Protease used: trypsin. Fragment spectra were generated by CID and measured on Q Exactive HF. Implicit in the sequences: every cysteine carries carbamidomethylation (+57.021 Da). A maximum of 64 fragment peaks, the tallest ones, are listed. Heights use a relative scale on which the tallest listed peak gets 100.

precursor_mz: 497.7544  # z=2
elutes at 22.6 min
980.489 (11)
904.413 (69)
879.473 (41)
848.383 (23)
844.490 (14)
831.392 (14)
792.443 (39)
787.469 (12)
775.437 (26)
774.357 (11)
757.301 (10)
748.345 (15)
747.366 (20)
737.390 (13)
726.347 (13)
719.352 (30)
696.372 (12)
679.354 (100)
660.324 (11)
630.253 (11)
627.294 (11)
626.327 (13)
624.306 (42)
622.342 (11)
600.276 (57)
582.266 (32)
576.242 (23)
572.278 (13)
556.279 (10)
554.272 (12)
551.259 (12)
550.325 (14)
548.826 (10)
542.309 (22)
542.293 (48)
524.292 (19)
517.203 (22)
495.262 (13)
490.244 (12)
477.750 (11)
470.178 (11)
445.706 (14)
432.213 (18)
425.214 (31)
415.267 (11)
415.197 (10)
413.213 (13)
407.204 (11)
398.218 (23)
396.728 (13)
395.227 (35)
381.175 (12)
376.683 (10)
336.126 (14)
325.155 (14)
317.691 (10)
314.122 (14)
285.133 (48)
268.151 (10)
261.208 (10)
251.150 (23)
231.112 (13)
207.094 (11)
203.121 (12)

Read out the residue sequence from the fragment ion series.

Precursor neutral mass is 993.494 Da (m/z 497.7544, charge state 2+).

The y series is read from the C-terminus and starts from water plus a proton (19.018):
y? 395.227: +376.209 = an unread stretch
y? 542.293: +147.066 = F
y? 679.354: +137.061 = H
y? 792.443: +113.089 = L/I
y? 879.473: +87.030 = S
The last y ion falls 115.03 short of MH+, which corresponds to D

b series read N-terminus first; origin at a proton (1.007):
b? 600.276: +599.269 = an unread stretch
b? 848.383: +248.107 = a gap (could be F + T, in either order)
The last b ion falls 128.11 short of MH+ minus water, which corresponds to K

That gives DSLHF<248.107>K; these steps do not settle the rest. Mass does not tell L from I, so L stands for either.

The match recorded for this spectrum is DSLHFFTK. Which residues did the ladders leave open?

FT weighs 248.116, for the gap of 248.107.
Whole peptide: calculated 993.492 Da, measured 993.494.

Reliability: secure
Peak annotations: y5 679.354, b5 600.276, y4 542.293, y7 879.473, y6 792.443, y3 395.227, b5-H2O 582.266, internal LHF 398.218, b7 848.383, y4-H2O 524.292, y6 2+ 396.728, a5 572.278